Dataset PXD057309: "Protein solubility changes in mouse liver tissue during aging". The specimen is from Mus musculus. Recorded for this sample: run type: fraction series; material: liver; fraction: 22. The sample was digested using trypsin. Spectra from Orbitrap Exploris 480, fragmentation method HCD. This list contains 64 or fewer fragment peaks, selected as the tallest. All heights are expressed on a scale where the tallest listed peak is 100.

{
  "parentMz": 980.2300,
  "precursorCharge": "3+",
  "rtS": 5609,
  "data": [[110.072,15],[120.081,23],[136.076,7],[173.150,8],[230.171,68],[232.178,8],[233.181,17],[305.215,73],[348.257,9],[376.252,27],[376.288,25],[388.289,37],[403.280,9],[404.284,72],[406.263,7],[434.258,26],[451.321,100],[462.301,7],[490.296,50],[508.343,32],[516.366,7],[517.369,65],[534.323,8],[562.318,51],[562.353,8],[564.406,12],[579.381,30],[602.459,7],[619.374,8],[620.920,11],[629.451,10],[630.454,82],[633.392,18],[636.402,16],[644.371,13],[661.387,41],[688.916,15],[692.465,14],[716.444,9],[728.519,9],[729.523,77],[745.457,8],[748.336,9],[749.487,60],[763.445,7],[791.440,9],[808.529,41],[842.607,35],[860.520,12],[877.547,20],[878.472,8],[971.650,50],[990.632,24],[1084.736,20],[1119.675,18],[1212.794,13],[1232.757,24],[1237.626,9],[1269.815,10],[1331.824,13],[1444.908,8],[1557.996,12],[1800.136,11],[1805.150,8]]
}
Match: [TMTpro]-EQVPWK[TMTpro]IYFENFLQGK[TMTpro]
P(correct): 99%
Mods: a TMTpro tag on the N-terminus, a TMTpro tag on K6 and a TMTpro tag on K16
Chemical formula: C122[13C]21H215N25[15N]6O34
Calculated mass: 2937.6574 Da
Cleavages seen: 9 of 15
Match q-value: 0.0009
Organism: Mus musculus
Interpreted peaks: 451.321 is y1; 508.343 is y2; 636.402 is y3; 749.487 is y4; 434.258 is b1; 562.318 is b2; 661.387 is b3; 688.916 is b6++; 745.457 is b7++; 619.374 is y3-NH3; 406.263 is a1; 534.323 is a2; 633.392 is a3; 716.444 is internal PWK[TMTpro]; 120.081 is imm F; 136.076 is imm Y; 305.215 is cleaved tag
Probable second peptide in the scan: [TMTpro]-VLLVLELQGLQK[TMTpro] (2+), giving 517.369 is b2; 579.381 is y2; 630.454 is b3; 692.465 is y3; 729.523 is b4; 842.607 is b5; 877.547 is y5; 971.650 is b6; 990.632 is y6; 1084.736 is b7; 1119.675 is y7; 1212.794 is b8; 1232.757 is y8; 1269.815 is b9; 1331.824 is y9; 1444.908 is y10; 1557.996 is y11